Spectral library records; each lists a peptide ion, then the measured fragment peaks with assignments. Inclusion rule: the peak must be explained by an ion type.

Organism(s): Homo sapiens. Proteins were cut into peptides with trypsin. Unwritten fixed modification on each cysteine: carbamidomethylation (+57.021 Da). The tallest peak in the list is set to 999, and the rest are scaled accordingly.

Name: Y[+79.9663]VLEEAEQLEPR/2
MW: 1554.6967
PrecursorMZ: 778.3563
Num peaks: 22
216.042 266 a1
343.102 209 b2
401.220 128 y3
428.196 172 a3
567.224 147 b4-H2O
585.232 999 b4
598.301 682 y10-H2O^2+
607.314 207 y10^2+
624.344 260 y5-H2O
642.362 514 y5
714.269 175 b5
767.296 142 b6-H2O
769.354 203 precursor-H2O^2+
771.397 671 y6
785.317 275 b6
842.442 135 y7
953.466 190 y8-H2O
971.474 646 y8
1100.515 297 y9
1213.613 165 y10
1214.612 232 y10 M+1
1266.534 148 b10-H2O
Reliability: 99%

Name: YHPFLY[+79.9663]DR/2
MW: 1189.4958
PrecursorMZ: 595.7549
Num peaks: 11
273.130 69 b4^2+
301.125 173 b2
398.188 20 b3
445.694 59 y6^2+
514.224 116 y7^2+
629.239 25 y4-NH3
646.263 56 y4
716.265 32 internal-PFLY[+79.9663]D
793.329 46 y5
873.348 21 y6-NH3
890.379 999 y6
Reliability: 95%

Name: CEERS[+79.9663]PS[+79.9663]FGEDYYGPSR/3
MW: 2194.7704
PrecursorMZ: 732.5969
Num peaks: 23
416.224 171 y4
528.193 65 b8-H3PO4^2+
556.696 52 b9-H3PO4^2+
579.288 215 y5
621.223 30 b10-H3PO4^2+
670.208 116 b10^2+
699.937 566 precursor-H3PO4^3+
700.271 999 precursor-H3PO4^3+ M+1
726.592 57 precursor-H2O^3+
727.723 45 b11^2+
727.795 35 y12^2+
742.350 140 y6
760.261 37 b12-H3PO4^2+
809.255 43 b12^2+
839.264 48 b6
841.794 34 b13-H3PO4^2+
857.378 75 y7
908.293 36 b7-H3PO4
910.285 41 b14-H2O^2+
953.851 70 y15^2+
969.394 37 y8-NH3
1043.427 52 y9
1193.318 64 b9-NH3
Reliability: 99%

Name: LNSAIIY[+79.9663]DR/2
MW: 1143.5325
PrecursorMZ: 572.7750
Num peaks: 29
200.138 22 a2
228.131 32 b2
272.161 25 internal-SAI
273.115 29 y2-NH3
297.156 48 b3-H2O
298.134 46 b3-NH3
315.164 42 b3
357.120 28 internal-IY[+79.9663]
358.207 23 a4
368.190 22 b4-H2O
369.176 170 b4-NH3
386.202 106 b4
450.199 48 y7-H2O^2+
459.204 21 y7^2+
481.268 20 b5-H2O
482.260 17 b5-NH3
515.164 25 y3-H2O
516.148 20 y3-NH3
533.175 350 y3
563.772 29 precursor-H2O^2+
646.261 999 y4
742.316 55 y5-NH3
759.343 867 y5
830.386 499 y6
899.403 30 y7-H2O
917.412 868 y7
1013.449 17 y8-H2O
1014.427 19 y8-NH3
1031.453 243 y8
Reliability: 99%